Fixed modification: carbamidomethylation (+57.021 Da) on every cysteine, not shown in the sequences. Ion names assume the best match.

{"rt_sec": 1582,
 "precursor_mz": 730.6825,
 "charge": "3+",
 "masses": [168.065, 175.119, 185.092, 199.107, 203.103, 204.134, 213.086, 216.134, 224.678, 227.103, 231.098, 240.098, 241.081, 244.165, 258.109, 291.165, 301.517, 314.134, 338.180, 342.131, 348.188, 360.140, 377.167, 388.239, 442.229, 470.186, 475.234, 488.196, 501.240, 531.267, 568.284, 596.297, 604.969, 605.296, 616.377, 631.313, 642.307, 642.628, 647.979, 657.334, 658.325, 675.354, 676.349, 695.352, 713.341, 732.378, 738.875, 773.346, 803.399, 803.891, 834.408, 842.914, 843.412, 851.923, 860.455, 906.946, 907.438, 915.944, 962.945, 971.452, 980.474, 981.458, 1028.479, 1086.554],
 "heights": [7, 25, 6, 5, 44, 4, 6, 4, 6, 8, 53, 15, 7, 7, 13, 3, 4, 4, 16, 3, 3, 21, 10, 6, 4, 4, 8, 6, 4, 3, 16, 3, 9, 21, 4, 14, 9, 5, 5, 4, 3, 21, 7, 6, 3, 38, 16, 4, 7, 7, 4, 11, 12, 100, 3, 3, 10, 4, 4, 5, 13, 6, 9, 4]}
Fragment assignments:
175.119: y1
199.107: internal PE-CO
203.103: a2
213.086: b2-H2O
216.134: internal SK
227.103: internal PE
231.098: b2
240.098: internal EQ-H2O
258.109: internal EQ
314.134: internal PES
338.180: y6²⁺
342.131: b3-H2O
360.140: b3
388.239: y3
442.229: internal PESK
470.186: b4-H2O
488.196: b4
531.267: y10²⁺
631.313: y12²⁺
642.307: internal PESKAE
658.325: y6-NH3
675.354: y6
695.352: y13²⁺
738.875: y14²⁺
803.399: y15²⁺
842.914: y16-H2O²⁺
843.412: y16-NH3²⁺
851.923: y16²⁺
906.946: y17-H2O²⁺
907.438: y17-NH3²⁺
915.944: y17²⁺
980.474: y18²⁺
Shortlist:
1) TEEQPESKAETAVDSAEGRR 99%
Modified residues: none; Mass error: +2.8 ppm; Share of listed intensity explained: 67%; Bonds covered: 11 of 19; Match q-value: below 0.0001; Precursor neutral mass: 2189.026 Da; Order not shown by the fragments: T1-E2, A9-E10, T11-D14, S15-E17, G18-R19

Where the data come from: The sample is from Streptomyces peucetius subsp. caesius. The digest was prepared with trypsin. MS instrument: Q Exactive HF | fragmentation: HCD.